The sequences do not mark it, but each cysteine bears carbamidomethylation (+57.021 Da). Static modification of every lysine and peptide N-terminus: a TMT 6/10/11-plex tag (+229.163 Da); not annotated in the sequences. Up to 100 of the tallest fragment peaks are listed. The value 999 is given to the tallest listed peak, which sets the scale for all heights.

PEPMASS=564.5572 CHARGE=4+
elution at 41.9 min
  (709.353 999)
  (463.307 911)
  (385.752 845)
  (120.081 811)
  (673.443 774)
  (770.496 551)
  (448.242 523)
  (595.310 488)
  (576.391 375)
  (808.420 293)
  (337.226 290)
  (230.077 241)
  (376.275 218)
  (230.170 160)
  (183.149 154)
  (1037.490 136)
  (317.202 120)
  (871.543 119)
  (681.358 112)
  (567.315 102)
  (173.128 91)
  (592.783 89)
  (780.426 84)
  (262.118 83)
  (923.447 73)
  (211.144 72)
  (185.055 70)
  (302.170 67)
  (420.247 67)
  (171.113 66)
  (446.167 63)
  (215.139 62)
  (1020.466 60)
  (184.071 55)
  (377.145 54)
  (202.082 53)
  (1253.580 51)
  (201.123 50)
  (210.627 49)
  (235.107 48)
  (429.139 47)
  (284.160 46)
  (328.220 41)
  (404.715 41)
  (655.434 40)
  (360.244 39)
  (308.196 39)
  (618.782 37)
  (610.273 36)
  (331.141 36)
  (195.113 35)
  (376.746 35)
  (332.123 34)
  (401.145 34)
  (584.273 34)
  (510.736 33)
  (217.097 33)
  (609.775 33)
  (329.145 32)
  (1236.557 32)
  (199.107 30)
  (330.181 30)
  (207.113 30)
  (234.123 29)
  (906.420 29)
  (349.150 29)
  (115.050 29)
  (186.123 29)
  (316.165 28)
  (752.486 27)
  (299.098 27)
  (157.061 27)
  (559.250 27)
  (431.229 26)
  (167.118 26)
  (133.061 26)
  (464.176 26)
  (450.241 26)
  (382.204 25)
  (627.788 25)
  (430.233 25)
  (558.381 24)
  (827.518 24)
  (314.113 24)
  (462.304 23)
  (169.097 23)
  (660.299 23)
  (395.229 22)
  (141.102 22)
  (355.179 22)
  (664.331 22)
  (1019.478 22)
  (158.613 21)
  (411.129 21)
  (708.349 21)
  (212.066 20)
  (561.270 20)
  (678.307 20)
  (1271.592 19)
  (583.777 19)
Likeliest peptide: SMFNVN(deam)NFSITPPLSK
Match confidence: 95%
Modified residues: deamidation on N6; Molecular formula: C97[13C]8H165N21[15N]2O29S; Monoisotopic mass: 2254.2073 Da; Precursor error: -3.4 ppm; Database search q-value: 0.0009; Observed mass: 2254.200 Da
Annotated peaks: immonium F (120.081), PP-CO internal (167.118), TP-CO internal (171.113), SI-CO internal (173.128), PL-CO internal (183.149), PP internal (195.113), TP internal (199.107), SI internal (201.123), N(deam)N-CO internal (202.082), FS-CO internal (207.113), PL internal (211.144), IT internal (215.139), FS-H2O internal (217.097), N(deam)N internal (230.077), tag ion (230.170), FN-CO internal (234.123), FS internal (235.107), FN internal (262.118), SIT-H2O internal (284.160), SIT internal (302.170), PPL internal (308.196), b1 (317.202), y4-H2O^2 (328.220), NVN(deam) internal (329.145), NFS-H2O internal (331.141), y4^2 (337.226), NFS internal (349.150), y1 (376.275), y5-H2O^2 (376.746), N(deam)NF internal (377.145), y5^2 (385.752), PPLS internal (395.229), a2 (420.247), b2-H2O (430.233), b2 (448.242), y2 (463.307), N(deam)NFS internal (464.176), y3-H2O (558.381), a3 (567.315), y3 (576.391), b3 (595.310), y4-H2O (655.434), y4 (673.443), a4 (681.358), b4 (709.353), y5-H2O (752.486), y5 (770.496), a5 (780.426), b5 (808.420), y6 (871.543), b6-NH3 (906.420), b6 (923.447), b7-H2O (1019.478), b7-NH3 (1020.466), b7 (1037.490), b9-H2O (1253.580), b9 (1271.592)

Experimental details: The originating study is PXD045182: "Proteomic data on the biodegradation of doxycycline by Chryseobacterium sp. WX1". Species of origin: Chryseobacterium sp. P567. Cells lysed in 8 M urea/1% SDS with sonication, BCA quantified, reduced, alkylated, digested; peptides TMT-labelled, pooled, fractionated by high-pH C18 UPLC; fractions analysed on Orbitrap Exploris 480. Cleaved with trypsin. Fragmentation was carried out by HCD, with Orbitrap Exploris 480 as the instrument.